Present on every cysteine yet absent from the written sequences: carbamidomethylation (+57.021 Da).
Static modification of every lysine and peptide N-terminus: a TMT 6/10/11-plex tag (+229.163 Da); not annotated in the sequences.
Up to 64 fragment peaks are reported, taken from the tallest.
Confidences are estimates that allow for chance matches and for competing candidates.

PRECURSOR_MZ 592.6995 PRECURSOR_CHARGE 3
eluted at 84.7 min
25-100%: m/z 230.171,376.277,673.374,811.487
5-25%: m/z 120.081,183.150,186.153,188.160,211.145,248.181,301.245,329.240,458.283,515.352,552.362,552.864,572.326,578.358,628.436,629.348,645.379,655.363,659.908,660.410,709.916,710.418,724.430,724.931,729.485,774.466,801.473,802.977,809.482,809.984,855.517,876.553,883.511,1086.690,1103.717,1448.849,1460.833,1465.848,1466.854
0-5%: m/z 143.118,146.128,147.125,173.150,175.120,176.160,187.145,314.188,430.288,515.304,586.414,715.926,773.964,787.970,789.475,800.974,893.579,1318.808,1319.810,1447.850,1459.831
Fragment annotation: 376.28 is y1 +K | 893.58 is y5 | 1103.72 is y7 +PL | 552.36 is y7^2+ | 1318.81 is y10 +GGT | 659.91 is y10^2+ | 1447.85 is y11 +E | 724.43 is y11^2+ | 329.24 is b1 +V | 458.28 is b2 +E | 515.30 is b3 +G | 572.33 is b4 +G | 673.37 is b5 +T | 883.51 is b7 +PL | 515.35 is y2-NH3 | 628.44 is y3-NH3 | 729.49 is y4-NH3 | 876.55 is y5-NH3 | 1086.69 is y7-NH3 | 655.36 is b5-H2O | 301.25 is a1 | 430.29 is a2 | 645.38 is a5 | 855.52 is a7 | 183.15 is int PL-CO | 211.15 is int PL | 120.08 is imm F | 230.17 is tag ion | 552.86 is y7^2+ M+1 | 660.41 is y10^2+ M+1 | 1319.81 is y10 M+1 | 1448.85 is y11 M+1
Call: VEGGTPLFTLRK
Estimated probability: 99%
PTMs: only the fixed ones
Calculated mass: 1775.0711 Da
Share of listed intensity explained: 65%
Cleavages seen: 7 of 11
Species: Mus musculus
Measured neutral mass: 1775.077 Da
Order not fixed by the main ion series: P6-L7, F8-R11

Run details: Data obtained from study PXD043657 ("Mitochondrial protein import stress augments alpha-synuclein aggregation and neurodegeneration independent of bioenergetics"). The biological source of the sample is Mus musculus. Sample conditions: material: spinal cord, Triton X-100 insoluble fraction; extract: 0.5% Triton X-100 insoluble fraction. Protease: trypsin. Instrument for these spectra: Orbitrap Fusion Lumos.